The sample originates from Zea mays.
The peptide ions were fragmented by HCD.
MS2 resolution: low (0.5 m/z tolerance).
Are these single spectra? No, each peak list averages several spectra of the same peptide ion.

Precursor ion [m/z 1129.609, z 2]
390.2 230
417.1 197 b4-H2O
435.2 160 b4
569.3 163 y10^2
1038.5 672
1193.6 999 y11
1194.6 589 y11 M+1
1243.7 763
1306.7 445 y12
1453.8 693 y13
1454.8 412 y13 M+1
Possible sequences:
1) YTGLAWLFLGVPTSDTLLYK | 0.90
Mods: none | Elemental formula: C110H164N22O29 | Theoretical neutral mass: 2257.2035 Da | Cleavages seen: 5 of 19 | Order not shown by the fragments: Y1-L4, A5-L7, V11-K20